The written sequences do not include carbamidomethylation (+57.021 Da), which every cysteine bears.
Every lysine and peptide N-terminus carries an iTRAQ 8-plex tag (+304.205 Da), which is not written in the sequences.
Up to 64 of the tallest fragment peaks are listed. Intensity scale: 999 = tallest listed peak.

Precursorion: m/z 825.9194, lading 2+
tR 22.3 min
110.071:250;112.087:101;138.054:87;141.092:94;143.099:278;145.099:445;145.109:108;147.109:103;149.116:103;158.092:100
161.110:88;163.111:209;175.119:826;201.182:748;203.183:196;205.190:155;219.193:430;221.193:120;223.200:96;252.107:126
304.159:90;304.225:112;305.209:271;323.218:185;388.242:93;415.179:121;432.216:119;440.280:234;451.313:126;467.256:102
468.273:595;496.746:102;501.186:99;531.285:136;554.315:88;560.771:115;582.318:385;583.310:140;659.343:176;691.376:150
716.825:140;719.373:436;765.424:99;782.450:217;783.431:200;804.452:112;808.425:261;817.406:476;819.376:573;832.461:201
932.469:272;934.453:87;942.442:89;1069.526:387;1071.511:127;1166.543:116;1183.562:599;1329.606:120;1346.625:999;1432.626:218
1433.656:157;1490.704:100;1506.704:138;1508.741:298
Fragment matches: 110.071 H immonium | 112.087 R-NH3 immonium | 158.092 y1-NH3+ | 175.119 y1+ | 252.107 int. NH | 304.159 y2+ | 305.209 cleaved tag | 432.216 y3+ | 440.280 a1+ | 468.273 b1+ | 496.746 b5++ | 531.285 y4+ | 554.315 a2+ | 560.771 b6++ | 582.318 b2+ | 659.343 y5+ | 691.376 a3+ | 719.373 b3+ | 817.406 prec-NH3++ | 819.376 y6+ | 832.461 b4+ | 932.469 y7+ | 1069.526 y8+ | 1166.543 y9-NH3+ | 1183.562 y9+
Candidates, best first:
1. YNHICQVQER: 99%
Mods: only the fixed ones
Molecular formula: C63[13C]7H111N22[15N]O21S
Calculated mass: 1649.8251 Da
Error: -0.5 ppm
Explained intensity: 48%
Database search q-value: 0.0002
Protein's organism: Penaeus vannamei
Residues whose order the peaks leave open: none

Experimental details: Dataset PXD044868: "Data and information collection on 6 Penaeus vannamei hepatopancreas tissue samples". Organism of origin: Penaeus vannamei. Sample details: material: hepatopancreas; treatment: white spot syndrome virus infection; time: 12 h post infection. Proteolysis was carried out with trypsin. The instrument was Q Exactive HF.